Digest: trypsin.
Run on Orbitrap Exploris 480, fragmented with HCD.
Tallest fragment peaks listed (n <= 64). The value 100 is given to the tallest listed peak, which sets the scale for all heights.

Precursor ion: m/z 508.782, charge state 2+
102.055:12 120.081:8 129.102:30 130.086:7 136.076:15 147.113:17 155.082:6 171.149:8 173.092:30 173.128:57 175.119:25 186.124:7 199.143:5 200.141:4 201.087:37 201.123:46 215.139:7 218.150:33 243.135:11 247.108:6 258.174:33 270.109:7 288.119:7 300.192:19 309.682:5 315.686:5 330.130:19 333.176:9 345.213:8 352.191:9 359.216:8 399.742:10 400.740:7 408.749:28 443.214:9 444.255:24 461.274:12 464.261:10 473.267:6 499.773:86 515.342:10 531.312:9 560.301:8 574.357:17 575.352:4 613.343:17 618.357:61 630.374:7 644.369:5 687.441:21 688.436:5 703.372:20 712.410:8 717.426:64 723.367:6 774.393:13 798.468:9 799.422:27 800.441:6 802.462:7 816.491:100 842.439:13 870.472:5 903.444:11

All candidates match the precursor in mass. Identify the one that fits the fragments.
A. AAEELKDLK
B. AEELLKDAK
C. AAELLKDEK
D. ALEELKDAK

B, AEELLKDAK. The number of matched b and y ions is 3 for A, 13 for B, 3 for C and 9 for D.

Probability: 0.90
Annotated peaks: 147.113 = y1+, 218.150 = y2+, 333.176 = y3+, 461.274 = y4+, 574.357 = y5+, 687.441 = y6+, 816.491 = y7+, 408.749 = y7++, 473.267 = y8++, 201.087 = b2+, 330.130 = b3+, 443.214 = b4+, 799.422 = b7+, 129.102 = y1-H2O+, 130.086 = y1-NH3+, 200.141 = y2-H2O+, 201.123 = y2-NH3+, 798.468 = y7-H2O+, 399.742 = y7-H2O++, 464.261 = y8-H2O++, 173.092 = a2+, 215.139 = int(EL-CO), 243.135 = int(EL), 102.055 = immonium E
Probably mixed in: ESAVDAIRR [z=2] - 175.119 = y1+, 288.119 = b3+, 515.342 = y4+, 630.374 = y5+, 842.439 = b8+